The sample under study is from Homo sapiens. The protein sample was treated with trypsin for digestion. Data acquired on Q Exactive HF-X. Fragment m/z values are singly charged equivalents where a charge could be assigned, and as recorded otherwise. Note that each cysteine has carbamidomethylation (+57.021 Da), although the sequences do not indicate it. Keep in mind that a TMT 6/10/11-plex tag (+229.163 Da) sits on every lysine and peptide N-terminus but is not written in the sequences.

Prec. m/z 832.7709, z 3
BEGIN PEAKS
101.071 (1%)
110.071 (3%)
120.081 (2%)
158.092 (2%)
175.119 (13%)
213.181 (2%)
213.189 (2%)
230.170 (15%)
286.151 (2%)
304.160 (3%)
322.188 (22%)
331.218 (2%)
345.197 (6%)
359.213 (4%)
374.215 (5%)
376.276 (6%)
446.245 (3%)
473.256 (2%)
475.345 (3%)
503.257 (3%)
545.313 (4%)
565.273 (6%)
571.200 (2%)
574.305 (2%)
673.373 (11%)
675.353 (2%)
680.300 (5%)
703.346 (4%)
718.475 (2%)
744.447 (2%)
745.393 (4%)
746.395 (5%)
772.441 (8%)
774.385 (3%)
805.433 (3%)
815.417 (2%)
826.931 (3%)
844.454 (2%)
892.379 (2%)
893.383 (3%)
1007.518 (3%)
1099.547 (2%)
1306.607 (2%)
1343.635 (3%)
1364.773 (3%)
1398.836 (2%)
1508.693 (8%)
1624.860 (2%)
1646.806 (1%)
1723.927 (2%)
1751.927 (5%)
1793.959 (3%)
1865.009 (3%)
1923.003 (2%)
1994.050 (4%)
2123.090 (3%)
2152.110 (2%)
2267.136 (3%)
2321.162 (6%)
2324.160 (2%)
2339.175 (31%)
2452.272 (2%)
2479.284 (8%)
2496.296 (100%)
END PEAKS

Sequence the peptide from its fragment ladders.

Precursor m/z 832.7709, charge 3+, neutral mass 2495.291 Da.

With water plus a proton (19.018) as the starting point, the y ladder from the C-terminus reads:
y1 175.119: +156.101 = R
y3 374.215: +199.096 = perhaps A + Q (order unknown)
y4 503.257: +129.042 = E
y 844.454: +341.197 = a stretch that the mass alone does not identify
y 1007.518: +163.064 = Y
y 1364.773: +357.255 = K(+229.16)
y 1793.959: +429.186 = a stretch that the mass alone does not identify
y 1923.003: +129.044 = E
y 2152.110: +229.107 = perhaps Q + T (order unknown)
Whole peptide (MH+) minus the last y ion: 344.19 = D with the terminal +229.16

Here is the b series, read from the N-terminus and starting from a proton (1.007):
b1 345.197: +344.190 = D with the terminal +229.16
b2 473.256: +128.059 = Q
b3 574.305: +101.049 = T
b4 703.346: +129.041 = E
b5 774.385: +71.039 = A
b 1751.927: +977.542 = a stretch that the mass alone does not identify
b 1865.009: +113.082 = L/I
b 1994.050: +129.041 = E
b 2123.090: +129.040 = E
From the last b ion up to MH+ less water: 355.20 = a stretch that the mass alone does not identify

b 774.385 plus y 1364.773 differs from the neutral mass plus two protons by 358.15 = a stretch that the mass alone does not identify
b 1751.927 plus y 844.454 differs from the neutral mass plus two protons by 99.08 = V

Sequence with mass gaps: DQTEA<358.15>KYVLEE<199.096>R. L is written for L/I.

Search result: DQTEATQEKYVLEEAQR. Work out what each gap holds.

TQE weighs 358.149, for the gap of 358.15.
AQ weighs 199.096, for the gap of 199.096.
Whole peptide: calculated 2495.291 Da, measured 2495.291.

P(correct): 99%
Fragment assignments:
| m/z | ion |
|---|---|
| 101.071 | Q immonium |
| 158.092 | y1-NH3 |
| 175.119 | y1 |
| 230.170 | tag ion |
| 286.151 | y2-NH3 |
| 345.197 | b1 |
| 374.215 | y3 |
| 473.256 | b2 |
| 503.257 | y4 |
| 574.305 | b3 |
| 675.353 | a4 |
| 703.346 | b4 |
| 774.385 | b5 |
| 826.931 | b10++ |
| 844.454 | y7 |
| 1007.518 | y8 |
| 1364.773 | y9 |
| 1723.927 | a11 |
| 1751.927 | b11 |
| 1793.959 | y13 |
| 1865.009 | b12 |
| 1923.003 | y14 |
| 1994.050 | b13 |
| 2123.090 | b14 |
| 2152.110 | y16 |
| 2496.296 | precursor |